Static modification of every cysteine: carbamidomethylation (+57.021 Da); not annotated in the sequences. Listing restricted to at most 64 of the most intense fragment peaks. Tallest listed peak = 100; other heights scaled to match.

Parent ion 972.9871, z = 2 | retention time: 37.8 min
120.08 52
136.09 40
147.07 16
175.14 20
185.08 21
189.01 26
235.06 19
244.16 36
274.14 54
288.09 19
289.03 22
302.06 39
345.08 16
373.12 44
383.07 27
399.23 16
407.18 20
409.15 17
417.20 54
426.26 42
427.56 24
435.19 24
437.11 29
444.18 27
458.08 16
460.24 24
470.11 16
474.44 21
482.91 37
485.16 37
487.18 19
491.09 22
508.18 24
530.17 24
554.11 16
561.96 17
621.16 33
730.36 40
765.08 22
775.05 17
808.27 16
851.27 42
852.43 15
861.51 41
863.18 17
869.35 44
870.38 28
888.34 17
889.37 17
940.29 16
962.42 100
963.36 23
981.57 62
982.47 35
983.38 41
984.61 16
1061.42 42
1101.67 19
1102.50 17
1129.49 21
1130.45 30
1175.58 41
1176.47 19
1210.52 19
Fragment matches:
- y1, 175.14
- y2, 289.03
- y3, 417.20
- y4, 530.17
- y6, 730.36
- y7, 861.51
- y8, 962.42
- y9, 1061.42
- y10, 1175.58
- b2, 189.01
- b3, 302.06
- b4, 373.12
- b9, 983.38
- y3-H2O, 399.23
- a3, 274.14
- a4, 345.08
- a5, 508.18
- immonium Y, 136.09
- y8 isotope, 963.36
- y10 isotope, 1176.47
Hits:
- GMLAYAYNVTMSLIQNR 98%
Modifications: none | Formula: C85H137N23O25S2 | Mass error: -0.0 ppm | Matched intensity: 40% | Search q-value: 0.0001 | From protein: 26S proteasome non-ATPase regulatory subunit 1 (Rpn2, Q9V3P6) | Residues: 175-191 | Taxon: Drosophila melanogaster | Measured neutral mass: 1943.960 Da | Stretches of unproven order: G1-M2, Y5-Y7, S12-L13

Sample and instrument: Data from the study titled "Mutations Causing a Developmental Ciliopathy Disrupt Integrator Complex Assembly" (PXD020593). Species listed for the study: Drosophila melanogaster and Homo sapiens. Sample conditions: strain: S2. Cleavage enzyme: trypsin. MS instrument: Orbitrap Fusion. MS2 resolution: low (0.5 m/z tolerance).